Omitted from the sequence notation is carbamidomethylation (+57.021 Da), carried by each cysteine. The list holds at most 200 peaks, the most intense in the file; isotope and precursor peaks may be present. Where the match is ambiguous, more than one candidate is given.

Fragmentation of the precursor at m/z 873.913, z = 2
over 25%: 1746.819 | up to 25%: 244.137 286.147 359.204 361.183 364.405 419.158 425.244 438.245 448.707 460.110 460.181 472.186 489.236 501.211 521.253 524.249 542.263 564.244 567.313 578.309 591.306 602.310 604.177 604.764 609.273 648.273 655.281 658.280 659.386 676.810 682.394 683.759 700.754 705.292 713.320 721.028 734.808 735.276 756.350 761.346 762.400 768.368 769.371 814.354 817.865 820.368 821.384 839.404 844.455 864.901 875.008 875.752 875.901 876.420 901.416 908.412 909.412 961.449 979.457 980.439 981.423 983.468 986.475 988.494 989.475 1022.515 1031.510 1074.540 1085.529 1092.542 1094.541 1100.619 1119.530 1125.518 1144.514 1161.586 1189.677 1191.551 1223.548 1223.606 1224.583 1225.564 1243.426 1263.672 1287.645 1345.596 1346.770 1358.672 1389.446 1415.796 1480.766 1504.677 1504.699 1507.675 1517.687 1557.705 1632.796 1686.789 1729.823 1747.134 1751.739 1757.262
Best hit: LEGCSK[hydroxyisobutyryl]FALMYEGR, 0.90
Calculated monoisotopic mass: 1745.8117 Da; Observed mass: 1745.811 Da
Identified fragments: 361.18 (y3+), 524.25 (y4+), 655.28 (y5+), 768.37 (y6+), 839.40 (y7+), 986.48 (y8+), 1287.65 (y10+), 1504.70 (y12+), 460.18 (b4+), 761.35 (b6+), 908.41 (b7+), 979.46 (b8+), 1092.54 (b9+), 821.38 (y7-H2O+), 961.45 (b8-H2O+), 1074.54 (b9-H2O+), 864.90 (precursor-H2O++), 1746.82 (precursor+)

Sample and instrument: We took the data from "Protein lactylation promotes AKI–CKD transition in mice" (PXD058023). Sampled organism(s): Mus musculus. Sample details: material: kidney. The protease used was trypsin. Acquired on timsTOF Pro. Fragments with a clear isotope pattern were recalculated as singly charged ions.